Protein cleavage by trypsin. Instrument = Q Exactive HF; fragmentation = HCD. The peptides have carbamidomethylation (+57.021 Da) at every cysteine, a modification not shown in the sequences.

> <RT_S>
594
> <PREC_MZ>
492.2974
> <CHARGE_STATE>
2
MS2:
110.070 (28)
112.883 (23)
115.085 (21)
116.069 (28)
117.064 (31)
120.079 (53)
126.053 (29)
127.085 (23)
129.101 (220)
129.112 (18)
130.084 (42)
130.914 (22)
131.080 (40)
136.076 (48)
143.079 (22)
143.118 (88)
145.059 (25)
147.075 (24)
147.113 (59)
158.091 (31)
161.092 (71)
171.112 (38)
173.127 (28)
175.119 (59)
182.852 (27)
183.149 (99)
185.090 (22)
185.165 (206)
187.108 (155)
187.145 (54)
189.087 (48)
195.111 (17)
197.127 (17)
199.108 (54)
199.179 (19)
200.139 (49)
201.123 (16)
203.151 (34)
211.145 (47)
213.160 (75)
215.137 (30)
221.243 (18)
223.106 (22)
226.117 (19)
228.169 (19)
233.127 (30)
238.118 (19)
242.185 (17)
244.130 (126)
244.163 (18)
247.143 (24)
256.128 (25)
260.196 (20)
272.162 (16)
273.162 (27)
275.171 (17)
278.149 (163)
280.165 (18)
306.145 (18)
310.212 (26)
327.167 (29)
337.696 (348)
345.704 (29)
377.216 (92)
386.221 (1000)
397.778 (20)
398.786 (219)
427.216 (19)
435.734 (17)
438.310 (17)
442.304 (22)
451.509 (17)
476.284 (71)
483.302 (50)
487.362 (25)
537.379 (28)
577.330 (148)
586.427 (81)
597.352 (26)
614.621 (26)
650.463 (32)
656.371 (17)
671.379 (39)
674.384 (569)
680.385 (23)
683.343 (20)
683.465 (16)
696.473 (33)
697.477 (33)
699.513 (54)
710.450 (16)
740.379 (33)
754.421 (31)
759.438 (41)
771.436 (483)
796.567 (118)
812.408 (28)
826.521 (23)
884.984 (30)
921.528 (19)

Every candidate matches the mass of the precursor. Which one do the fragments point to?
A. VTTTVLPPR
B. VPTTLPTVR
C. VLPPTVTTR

VLPPTVTTR (C).

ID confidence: secure, 99%
Marked peaks: 386.221 is y7²⁺ | 674.384 is y6 | 771.436 is y7 | 337.696 is y6²⁺ | 185.165 is a2 | 577.330 is y5 | 183.149 is int(LP-CO) | 377.216 is y3 | 213.160 is b2 | 476.284 is y4 | 175.119 is y1 | 199.108 is int(PT) | 211.145 is int(LP) | 171.112 is int(PT-CO) | 158.091 is y1-NH3 | 173.127 is int(TV-CO) | 310.212 is b3 | 129.112 is imm R | 280.165 is y5-H2O²⁺ | 195.111 is int(PP) | 656.371 is y6-H2O | 201.123 is int(TV)